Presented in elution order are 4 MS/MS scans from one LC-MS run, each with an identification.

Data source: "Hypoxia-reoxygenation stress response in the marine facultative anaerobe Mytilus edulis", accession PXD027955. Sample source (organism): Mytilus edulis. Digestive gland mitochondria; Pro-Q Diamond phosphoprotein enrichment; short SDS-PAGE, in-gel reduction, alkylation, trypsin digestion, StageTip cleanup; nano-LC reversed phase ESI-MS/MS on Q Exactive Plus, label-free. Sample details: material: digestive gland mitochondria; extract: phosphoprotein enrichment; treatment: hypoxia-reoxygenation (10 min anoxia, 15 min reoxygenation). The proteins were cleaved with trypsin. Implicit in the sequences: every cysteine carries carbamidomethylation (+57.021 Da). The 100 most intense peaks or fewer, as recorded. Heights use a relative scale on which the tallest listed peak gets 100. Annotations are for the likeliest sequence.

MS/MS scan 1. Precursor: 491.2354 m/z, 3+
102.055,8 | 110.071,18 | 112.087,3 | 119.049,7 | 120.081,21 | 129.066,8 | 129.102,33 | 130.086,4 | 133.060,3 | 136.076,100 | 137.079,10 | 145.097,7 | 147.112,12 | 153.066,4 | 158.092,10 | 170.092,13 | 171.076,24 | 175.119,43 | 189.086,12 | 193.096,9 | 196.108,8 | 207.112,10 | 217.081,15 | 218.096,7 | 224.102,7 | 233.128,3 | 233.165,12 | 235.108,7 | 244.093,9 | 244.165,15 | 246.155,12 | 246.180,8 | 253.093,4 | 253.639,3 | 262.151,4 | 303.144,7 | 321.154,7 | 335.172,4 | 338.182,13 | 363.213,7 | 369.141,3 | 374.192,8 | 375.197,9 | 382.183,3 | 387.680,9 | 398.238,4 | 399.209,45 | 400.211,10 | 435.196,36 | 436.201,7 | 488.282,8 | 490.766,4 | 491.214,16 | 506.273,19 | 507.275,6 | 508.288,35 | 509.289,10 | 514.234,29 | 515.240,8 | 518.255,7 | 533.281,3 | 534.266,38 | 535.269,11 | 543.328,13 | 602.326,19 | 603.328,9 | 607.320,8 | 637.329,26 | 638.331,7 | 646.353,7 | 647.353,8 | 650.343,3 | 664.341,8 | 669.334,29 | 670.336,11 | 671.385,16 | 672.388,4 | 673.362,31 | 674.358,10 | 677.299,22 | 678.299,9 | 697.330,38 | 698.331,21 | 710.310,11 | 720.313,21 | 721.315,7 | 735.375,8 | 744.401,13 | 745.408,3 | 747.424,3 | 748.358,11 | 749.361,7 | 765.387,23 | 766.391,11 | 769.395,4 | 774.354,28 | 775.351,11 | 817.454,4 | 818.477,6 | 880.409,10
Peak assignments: {"175.12": "y1 +R", "262.15": "y2 +S", "399.21": "y3 +H", "514.23": "y4 +D", "677.30": "y5 +Y", "774.35": "y6 +P", "387.68": "y6++", "435.20": "b3 +YRD", "534.27": "b4 +V", "697.33": "b5 +Y", "158.09": "y1-NH3", "382.18": "y3-NH3", "303.14": "b2-NH3", "506.27": "a4", "669.33": "a5", "110.07": "Imm-H", "112.09": "Imm-R-NH3", "136.08": "Imm-Y", "137.08": "Imm-Y isotope", "400.21": "y3 isotope", "436.20": "b3 isotope", "507.28": "a4 isotope", "515.24": "y4 isotope", "535.27": "b4 isotope", "670.34": "a5 isotope", "678.30": "y5 isotope", "698.33": "b5 isotope", "775.35": "y6 isotope"}
Rank 1: YRDVYPYDHSR isolated at M+1 [90%]
Bonds covered: 8 of 10 | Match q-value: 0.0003 | Neutral mass: 1470.684 Da (M+1 peak)

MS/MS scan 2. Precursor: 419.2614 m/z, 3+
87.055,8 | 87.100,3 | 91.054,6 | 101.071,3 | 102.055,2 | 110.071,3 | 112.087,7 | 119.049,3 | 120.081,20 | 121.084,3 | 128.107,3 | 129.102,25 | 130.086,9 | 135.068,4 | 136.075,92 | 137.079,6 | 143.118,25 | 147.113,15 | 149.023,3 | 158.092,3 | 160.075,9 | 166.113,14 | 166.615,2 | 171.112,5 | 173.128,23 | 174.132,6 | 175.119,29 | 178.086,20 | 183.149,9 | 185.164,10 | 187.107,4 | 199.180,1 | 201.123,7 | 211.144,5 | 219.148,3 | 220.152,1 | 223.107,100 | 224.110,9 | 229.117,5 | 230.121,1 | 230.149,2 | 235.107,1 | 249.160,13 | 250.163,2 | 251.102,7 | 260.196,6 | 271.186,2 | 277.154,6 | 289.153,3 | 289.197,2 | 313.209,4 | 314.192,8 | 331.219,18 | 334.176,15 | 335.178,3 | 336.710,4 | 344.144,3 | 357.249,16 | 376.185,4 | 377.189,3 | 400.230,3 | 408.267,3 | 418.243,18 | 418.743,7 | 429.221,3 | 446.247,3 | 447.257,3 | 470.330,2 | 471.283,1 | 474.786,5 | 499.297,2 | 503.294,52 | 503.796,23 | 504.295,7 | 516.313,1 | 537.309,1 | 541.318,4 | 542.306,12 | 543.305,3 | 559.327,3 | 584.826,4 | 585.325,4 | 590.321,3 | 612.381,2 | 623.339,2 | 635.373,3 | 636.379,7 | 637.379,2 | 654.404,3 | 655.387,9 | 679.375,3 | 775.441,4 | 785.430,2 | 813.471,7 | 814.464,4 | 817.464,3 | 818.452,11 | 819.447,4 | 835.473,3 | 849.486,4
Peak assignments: {"147.11": "y1 +K", "260.20": "y2 +I", "357.25": "y3 +P", "470.33": "y4 +L", "813.47": "y7 +DDI", "471.28": "y8++ +K", "785.43": "b7", "129.10": "y1-H2O", "130.09": "y1-NH3", "185.16": "a2"}
Rank 1: LVTKDDILPIK isolated at M+1 [90%]
Bonds covered: 6 of 10 | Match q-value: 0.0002 | Neutral mass: 1254.762 Da (M+1 peak)

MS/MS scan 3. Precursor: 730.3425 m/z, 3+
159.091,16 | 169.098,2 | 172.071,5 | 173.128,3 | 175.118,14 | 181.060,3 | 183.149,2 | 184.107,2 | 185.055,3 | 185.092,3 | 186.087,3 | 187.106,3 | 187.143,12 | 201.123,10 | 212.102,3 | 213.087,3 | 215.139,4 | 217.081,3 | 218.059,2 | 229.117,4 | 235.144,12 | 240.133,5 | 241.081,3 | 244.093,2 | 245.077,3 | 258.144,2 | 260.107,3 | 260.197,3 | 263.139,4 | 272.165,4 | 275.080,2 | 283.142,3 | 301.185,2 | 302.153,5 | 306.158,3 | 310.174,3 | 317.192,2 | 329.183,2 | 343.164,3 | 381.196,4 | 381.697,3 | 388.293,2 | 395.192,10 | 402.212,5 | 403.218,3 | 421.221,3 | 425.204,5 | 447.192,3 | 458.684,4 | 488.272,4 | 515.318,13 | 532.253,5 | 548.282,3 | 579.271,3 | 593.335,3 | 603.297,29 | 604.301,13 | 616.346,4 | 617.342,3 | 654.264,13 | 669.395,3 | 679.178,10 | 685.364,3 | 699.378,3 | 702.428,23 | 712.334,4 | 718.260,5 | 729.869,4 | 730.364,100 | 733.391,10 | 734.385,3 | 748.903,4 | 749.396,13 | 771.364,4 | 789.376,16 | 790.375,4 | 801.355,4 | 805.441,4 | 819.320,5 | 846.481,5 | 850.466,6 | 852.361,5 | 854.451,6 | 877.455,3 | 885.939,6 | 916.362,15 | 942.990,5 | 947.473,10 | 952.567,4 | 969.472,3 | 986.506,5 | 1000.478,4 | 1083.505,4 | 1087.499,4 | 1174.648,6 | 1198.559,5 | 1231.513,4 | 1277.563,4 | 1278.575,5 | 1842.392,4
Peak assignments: {"310.17": "y2 +YK", "425.20": "y3 +D", "685.36": "y5 +FI", "1087.50": "y9", "488.27": "b4", "603.30": "b5 +D", "302.15": "b5++", "789.38": "b6 +W", "395.19": "b6++", "1000.48": "b8 +PN", "771.36": "b6-H2O", "1083.51": "b9-H2O", "159.09": "Imm-W", "604.30": "b5 isotope", "790.38": "b6 isotope"}
Rank 1: RPPHDWPNTGACNFIDYK isolated at M+1 [85%]
Bonds covered: 8 of 17 | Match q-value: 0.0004 | Neutral mass: 2188.006 Da (M+1 peak)

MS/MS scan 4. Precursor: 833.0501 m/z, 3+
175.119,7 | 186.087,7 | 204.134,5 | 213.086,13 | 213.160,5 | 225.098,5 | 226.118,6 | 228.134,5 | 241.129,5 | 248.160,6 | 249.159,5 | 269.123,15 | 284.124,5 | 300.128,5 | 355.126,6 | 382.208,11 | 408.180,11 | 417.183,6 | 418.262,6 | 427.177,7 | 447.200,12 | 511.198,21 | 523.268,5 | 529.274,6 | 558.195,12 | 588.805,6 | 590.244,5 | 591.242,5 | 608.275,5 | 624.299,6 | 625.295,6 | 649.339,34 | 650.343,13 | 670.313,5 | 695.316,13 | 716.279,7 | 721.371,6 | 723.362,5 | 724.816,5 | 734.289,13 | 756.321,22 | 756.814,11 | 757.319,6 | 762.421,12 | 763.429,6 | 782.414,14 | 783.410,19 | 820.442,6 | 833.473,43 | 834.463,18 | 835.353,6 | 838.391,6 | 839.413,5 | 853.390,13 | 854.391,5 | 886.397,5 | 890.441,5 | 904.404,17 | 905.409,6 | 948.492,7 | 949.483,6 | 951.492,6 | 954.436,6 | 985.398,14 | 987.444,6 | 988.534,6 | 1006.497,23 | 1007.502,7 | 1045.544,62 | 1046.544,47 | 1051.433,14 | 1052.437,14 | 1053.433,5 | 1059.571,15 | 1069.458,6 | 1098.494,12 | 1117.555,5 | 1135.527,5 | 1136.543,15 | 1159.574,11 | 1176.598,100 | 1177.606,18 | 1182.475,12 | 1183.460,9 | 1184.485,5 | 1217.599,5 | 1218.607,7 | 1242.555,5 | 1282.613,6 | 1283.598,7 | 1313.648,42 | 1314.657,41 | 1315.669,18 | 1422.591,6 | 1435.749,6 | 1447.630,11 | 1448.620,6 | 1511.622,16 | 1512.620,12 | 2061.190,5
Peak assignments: {"175.12": "y1 +R", "649.34": "y5", "762.42": "y6 +I", "948.49": "y8 +DA", "1045.54": "y9 +P", "523.27": "y9++", "1159.57": "y10 +N", "1313.65": "y12 +PG", "225.10": "b2 +HS", "427.18": "b4 +MA", "590.24": "b5 +Y", "734.29": "b7 +GS", "417.18": "b8++ +V", "904.40": "b9 +A", "1051.43": "b10 +M(ox)", "1182.48": "b11 +M", "716.28": "b7-H2O", "408.18": "b8-H2O++", "886.40": "b9-H2O", "269.12": "int PGN", "284.12": "int PDA", "591.24": "b5 isotope", "650.34": "y5 isotope", "763.43": "y6 isotope", "905.41": "b9 isotope", "1046.54": "y9 isotope", "1052.44": "b10 isotope", "1053.43": "b10 2nd isotope", "1314.66": "y12 isotope", "1315.67": "y12 2nd isotope"}
Rank 1: HSMAYGSVAM(ox)MPGNPDAIAQQFR isolated at M+2 [98%]
Bonds covered: 14 of 22 | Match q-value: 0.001 | Neutral mass: 2496.128 Da (M+2 peak)